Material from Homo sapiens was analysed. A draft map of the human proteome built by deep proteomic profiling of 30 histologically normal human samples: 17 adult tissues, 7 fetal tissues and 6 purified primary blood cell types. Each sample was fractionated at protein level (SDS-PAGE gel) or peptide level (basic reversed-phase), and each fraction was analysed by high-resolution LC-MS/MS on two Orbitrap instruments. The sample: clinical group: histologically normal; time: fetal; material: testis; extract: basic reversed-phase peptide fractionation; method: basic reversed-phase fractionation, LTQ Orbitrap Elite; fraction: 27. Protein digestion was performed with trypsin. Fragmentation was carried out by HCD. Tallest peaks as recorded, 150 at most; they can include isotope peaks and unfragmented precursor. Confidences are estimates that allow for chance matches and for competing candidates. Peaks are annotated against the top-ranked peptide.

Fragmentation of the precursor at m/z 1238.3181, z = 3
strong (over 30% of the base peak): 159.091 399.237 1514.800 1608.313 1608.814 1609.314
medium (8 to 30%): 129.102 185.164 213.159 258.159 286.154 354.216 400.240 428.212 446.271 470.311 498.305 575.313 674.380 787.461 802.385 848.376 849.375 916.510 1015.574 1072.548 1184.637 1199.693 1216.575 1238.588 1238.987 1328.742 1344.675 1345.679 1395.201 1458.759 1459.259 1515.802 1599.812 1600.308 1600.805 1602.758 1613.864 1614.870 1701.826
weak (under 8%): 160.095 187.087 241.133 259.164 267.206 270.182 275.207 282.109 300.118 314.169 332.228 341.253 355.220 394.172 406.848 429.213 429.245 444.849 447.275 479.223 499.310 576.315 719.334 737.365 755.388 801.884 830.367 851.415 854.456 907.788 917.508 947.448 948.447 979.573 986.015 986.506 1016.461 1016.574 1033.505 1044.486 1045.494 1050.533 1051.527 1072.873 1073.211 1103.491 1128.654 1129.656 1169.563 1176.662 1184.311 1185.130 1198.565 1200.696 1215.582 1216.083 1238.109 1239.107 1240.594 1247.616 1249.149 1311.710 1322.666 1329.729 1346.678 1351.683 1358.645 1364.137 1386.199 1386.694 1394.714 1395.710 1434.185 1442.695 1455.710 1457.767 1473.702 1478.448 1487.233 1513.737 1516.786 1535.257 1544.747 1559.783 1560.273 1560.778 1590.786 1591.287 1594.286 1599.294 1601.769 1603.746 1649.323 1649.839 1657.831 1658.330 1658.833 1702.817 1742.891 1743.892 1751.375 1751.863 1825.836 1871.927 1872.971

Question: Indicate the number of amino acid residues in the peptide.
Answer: The peptide has 34 residues.

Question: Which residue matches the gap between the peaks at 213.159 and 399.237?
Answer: The difference is 186.078, which corresponds to tryptophan (W), residue mass 186.079.

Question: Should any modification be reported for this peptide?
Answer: No modifications to list.

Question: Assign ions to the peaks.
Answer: 399.237 b3, 159.091 immonium W, 1608.814 y30^2+i, 1609.314 y30^2+2i, 1608.313 y30^2, 1514.800 y14, 213.159 b2, 258.159 int(VW-28), 498.305 b4, 1599.812 y30-17^2, 1015.574 y9, 286.154 int(VW), 185.164 a2, 1515.802 y14+i, 575.313 y5, 400.240 b3+i, 428.212 int(PSDK), 1459.259 y27^2+i, 129.102 y1-18, 446.271 y4, 787.461 y7, 674.380 y6, 916.510 y8, 1600.308 y30-17^2+i, 470.311 a4, 1458.759 y27^2, 1613.864 y15, 1345.679 b12, 1199.693 y11, 1614.870 y15+i, 1600.805 y30-17^2+2i, 1184.637 y22^2, 1328.742 y12, 332.228 y3, 1346.678 b12+i, 1185.130 y22^2+i, 160.095 immonium W+i, 1599.294 y30-18^2, 300.118 int(PSD), 1128.654 y10, 1657.831 y31^2, 1016.574 y9+i, 1560.273 y29^2+i, 1742.891 y16, 576.315 y5+i, 1743.892 y16+i, 429.245 y4-17, 1050.533 b19^2, 1200.696 y11+i, 1394.714 y26^2, 1658.833 y31^2+2i, 1658.330 y31^2+i, 499.310 b4+i, 1249.149 y23^2, 1386.694 y26-17^2+i, 1457.767 y13, 1560.778 y29^2+2i, 259.164 int(VW-28)+i, 1559.783 y29^2, 429.213 int(PSDK)+i, 1649.323 y31-17^2, 282.109 int(PSD-18), 1386.199 y26-17^2, 1311.710 y12-17, 314.169 int(EAI), 275.207 y2, 447.275 y4+i, 986.015 b18^2, 917.508 y8+i, 1129.656 y10+i

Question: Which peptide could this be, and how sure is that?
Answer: LVWVPSDKSGFEPASLKEEVGEEAIVELVENGKK (near certain)